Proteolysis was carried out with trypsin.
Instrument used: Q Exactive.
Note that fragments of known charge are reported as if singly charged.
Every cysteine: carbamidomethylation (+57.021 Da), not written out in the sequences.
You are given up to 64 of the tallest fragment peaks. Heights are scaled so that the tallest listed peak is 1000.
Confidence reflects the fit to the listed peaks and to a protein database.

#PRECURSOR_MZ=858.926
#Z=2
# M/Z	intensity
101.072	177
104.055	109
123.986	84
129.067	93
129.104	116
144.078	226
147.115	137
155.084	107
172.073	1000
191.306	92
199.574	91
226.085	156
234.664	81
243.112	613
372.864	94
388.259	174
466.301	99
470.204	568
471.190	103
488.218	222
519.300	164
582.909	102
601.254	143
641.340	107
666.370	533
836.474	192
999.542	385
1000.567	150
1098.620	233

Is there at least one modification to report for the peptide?
Yes. Present: carbamylation on the N-terminus.

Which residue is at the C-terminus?
Residue: lysine (K).

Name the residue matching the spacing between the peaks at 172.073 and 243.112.
The spacing comes out at 71.039. That corresponds to alanine (A), residue mass 71.037.

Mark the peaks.
147.115 = y1 +K, 388.259 = y3 +LQ, 519.300 = y4 +M, 666.370 = y5 +F, 836.474 = y7 +GL, 999.542 = y8 +Y, 1098.620 = y9 +V, 172.073 = b1 +[Carbamyl]-Q, 243.112 = b2 +A, 488.218 = b5 +SGT, 129.104 = y1-18, 226.085 = b2-17, 470.204 = b5-18, 471.190 = b5-17, 601.254 = b6-18, 144.078 = a1, 101.072 = imm. Q, 104.055 = imm. M

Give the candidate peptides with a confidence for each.
[Carbamyl]-QASGTMVYGLFMLQK (confidence 85%)

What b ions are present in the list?
b1, b2 and b5.

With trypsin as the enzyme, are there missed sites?
No, none.

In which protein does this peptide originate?
Myeloid cell nuclear differentiation antigen (MNDA, P41218), residues 315 to 329.